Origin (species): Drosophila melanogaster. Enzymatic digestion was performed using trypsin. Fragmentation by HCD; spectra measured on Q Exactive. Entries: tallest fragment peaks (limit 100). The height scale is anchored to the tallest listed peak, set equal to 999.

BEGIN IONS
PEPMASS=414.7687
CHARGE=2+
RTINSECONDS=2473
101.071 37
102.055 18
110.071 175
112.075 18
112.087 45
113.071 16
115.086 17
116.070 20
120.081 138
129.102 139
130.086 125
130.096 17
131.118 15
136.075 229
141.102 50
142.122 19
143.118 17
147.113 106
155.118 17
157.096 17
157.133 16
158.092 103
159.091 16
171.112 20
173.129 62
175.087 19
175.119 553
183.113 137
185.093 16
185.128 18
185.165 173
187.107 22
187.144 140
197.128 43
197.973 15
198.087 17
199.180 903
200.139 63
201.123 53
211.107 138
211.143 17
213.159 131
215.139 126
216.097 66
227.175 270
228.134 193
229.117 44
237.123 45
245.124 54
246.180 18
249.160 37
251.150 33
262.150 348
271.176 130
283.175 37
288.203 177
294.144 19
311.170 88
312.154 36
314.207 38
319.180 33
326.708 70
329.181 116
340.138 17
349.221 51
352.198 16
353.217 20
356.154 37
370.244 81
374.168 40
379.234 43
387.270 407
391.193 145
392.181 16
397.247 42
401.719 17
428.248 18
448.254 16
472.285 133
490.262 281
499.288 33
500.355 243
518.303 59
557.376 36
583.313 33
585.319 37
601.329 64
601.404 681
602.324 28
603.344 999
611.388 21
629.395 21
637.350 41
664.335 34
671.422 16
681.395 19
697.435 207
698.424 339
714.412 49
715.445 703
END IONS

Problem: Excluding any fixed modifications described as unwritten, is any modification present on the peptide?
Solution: No, none.

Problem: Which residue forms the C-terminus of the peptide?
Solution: It is arginine (R).

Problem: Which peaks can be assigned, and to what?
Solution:
| m/z | ion |
|---|---|
| 175.119 | y1+ |
| 288.203 | y2+ |
| 387.270 | y3+ |
| 500.355 | y4+ |
| 601.404 | y5+ |
| 715.445 | y6+ |
| 228.134 | b2+ |
| 329.181 | b3+ |
| 158.092 | y1-NH3+ |
| 271.176 | y2-NH3+ |
| 370.244 | y3-NH3+ |
| 697.435 | y6-H2O+ |
| 698.424 | y6-NH3+ |
| 349.221 | y6-H2O++ |
| 211.107 | b2-NH3+ |
| 311.170 | b3-H2O+ |
| 312.154 | b3-NH3+ |
| 200.139 | a2+ |
| 314.207 | int(TLV) |
| 428.248 | int(NTLV) |
| 112.087 | immonium R-NH3 |

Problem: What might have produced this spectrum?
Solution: INTLVIR
P(correct): 0.99

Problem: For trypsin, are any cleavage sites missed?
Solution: None present.

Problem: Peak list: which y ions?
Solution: y1, y2, y3, y4, y5 and y6.

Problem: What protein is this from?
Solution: RE33408p (egl, Q7YU43), residues 444 to 450.